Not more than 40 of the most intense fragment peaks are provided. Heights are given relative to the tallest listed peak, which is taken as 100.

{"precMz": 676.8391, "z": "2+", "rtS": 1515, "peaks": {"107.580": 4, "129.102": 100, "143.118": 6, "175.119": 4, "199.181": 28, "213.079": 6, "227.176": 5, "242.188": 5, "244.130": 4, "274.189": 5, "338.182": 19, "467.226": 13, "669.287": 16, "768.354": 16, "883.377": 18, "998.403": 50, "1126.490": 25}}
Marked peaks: {"y1 +R": 175.119, "y2 +Y": 338.182, "y3 +E": 467.226, "y5 +SD": 669.287, "y6 +V": 768.354, "y7 +D": 883.377, "y8 +D": 998.403, "y9 +K": 1126.490, "b2 +LL": 227.176, "a2": 199.181, "int. LK": 242.188, "int. KD": 244.130}
Proposed peptides:
  LLKDDVSDEYR (possible, 50%)
  LIKDDVSDEYR (possible, 50%)
These differ only by I and L, which have the same mass.

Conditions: Sampled organism(s): Microbacterium sp. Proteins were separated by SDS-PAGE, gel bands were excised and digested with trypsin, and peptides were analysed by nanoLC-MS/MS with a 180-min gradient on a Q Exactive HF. Recorded for this sample: strain: HG3. Peptides were produced with trypsin as the protease. Source instrument: Q Exactive HF.